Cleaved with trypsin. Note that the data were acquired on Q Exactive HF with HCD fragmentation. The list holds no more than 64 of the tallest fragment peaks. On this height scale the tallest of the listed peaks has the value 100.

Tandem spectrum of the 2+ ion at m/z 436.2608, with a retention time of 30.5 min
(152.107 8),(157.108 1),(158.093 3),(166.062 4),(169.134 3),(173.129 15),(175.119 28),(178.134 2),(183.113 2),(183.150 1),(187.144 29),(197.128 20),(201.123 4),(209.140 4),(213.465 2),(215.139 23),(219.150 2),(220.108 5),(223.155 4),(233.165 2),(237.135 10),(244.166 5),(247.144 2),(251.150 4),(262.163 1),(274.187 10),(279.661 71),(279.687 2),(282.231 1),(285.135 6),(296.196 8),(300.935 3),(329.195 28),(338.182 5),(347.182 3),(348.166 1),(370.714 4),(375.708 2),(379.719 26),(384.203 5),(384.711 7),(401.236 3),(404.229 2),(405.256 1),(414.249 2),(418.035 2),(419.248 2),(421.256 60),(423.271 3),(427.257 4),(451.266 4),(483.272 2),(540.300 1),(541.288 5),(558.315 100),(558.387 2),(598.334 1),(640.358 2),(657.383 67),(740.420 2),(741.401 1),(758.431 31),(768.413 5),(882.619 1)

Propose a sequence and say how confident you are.
LTVHFVR
Confidence: 99%

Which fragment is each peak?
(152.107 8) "?",(157.108 1) "y1-H2O",(158.093 3) "y1-NH3",(166.062 4) "?",(169.134 3) "?",(173.129 15) "int(TV-CO)",(175.119 28) "y1",(178.134 2) "?",(183.113 2) "int(TV-H2O)",(183.150 1) "?",(187.144 29) "a2",(197.128 20) "b2-H2O",(201.123 4) "int(TV)",(209.140 4) "int(VH-CO)",(213.465 2) "?",(215.139 23) "b2",(219.150 2) "int(FV-CO)",(220.108 5) "?",(223.155 4) "?",(233.165 2) "?",(237.135 10) "int(VH)",(244.166 5) "?",(247.144 2) "int(FV)",(251.150 4) "?",(262.163 1) "?",(274.187 10) "y2",(279.661 71) "y4^2+",(279.687 2) "?",(282.231 1) "?",(285.135 6) "int(HF)",(296.196 8) "b3-H2O",(300.935 3) "?",(329.195 28) "y5^2+",(338.182 5) "int(TVH)",(347.182 3) "?",(348.166 1) "?",(370.714 4) "y6-H2O^2+",(375.708 2) "?",(379.719 26) "y6^2+",(384.203 5) "int(VHF)",(384.711 7) "?",(401.236 3) "?",(404.229 2) "y3-NH3",(405.256 1) "?",(414.249 2) "?",(418.035 2) "?",(419.248 2) "?",(421.256 60) "y3",(423.271 3) "a4",(427.257 4) "precursor-H2O^2+",(451.266 4) "b4",(483.272 2) "int(VHFV)",(540.300 1) "y4-H2O",(541.288 5) "y4-NH3",(558.315 100) "y4",(558.387 2) "?",(598.334 1) "b5",(640.358 2) "y5-NH3",(657.383 67) "y5",(740.420 2) "y6-H2O",(741.401 1) "y6-NH3",(758.431 31) "y6",(768.413 5) "?",(882.619 1) "?"

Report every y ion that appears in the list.
y1, y2, y3, y4, y5 and y6.

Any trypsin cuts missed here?
None.